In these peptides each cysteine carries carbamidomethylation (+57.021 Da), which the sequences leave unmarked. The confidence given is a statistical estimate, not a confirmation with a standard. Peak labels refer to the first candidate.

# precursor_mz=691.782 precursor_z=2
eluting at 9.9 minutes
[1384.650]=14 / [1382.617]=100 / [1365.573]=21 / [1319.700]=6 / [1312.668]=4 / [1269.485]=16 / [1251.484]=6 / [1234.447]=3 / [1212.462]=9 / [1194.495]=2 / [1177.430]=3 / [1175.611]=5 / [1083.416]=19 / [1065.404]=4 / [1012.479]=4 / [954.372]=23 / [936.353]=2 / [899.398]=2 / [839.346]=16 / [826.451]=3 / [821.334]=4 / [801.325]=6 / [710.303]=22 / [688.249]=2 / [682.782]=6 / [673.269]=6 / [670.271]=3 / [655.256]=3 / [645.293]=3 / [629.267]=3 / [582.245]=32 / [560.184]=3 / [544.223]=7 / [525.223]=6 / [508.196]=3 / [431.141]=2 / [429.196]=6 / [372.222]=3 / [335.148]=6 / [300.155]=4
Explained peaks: 335.148 = y2 +CR | 525.223 = y3 +W(+3.99) | 582.245 = y4 +G | 710.303 = y5 +Q | 839.346 = y6 +E | 954.372 = y7 +D | 1083.416 = y8 +E | 1212.462 = y9 +E | 1269.485 = y10 +G | 300.155 = b3 +LGE | 429.196 = b4 +E | 544.223 = b5 +D | 673.269 = b6 +E | 801.325 = b7 +Q | 508.196 = y3-NH3 | 821.334 = y6-H2O | 936.353 = y7-H2O | 1065.404 = y8-H2O | 655.256 = b6-H2O | 682.782 = p-H2O 2+ | 431.141 = internal GEED
Candidate: LGEEDEQGW(+3.99)CR, strong, 90%
PTMs: oxidation to kynurenine on W9 | Chemical formula: C55H83N17O23S | Calculated monoisotopic mass: 1381.5568 Da | Share of listed intensity explained: 51% | Bond coverage: 9 of 10 | Measured neutral mass: 1381.549 Da | Stretches of unproven order: C10-R11

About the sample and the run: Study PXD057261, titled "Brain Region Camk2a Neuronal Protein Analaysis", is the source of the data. Derived from Mus musculus. Experimental condition: extract: BONCAT-labelled protein enrichment (DBCO beads). The proteins had been digested by trypsin. The instrument used was timsTOF Pro.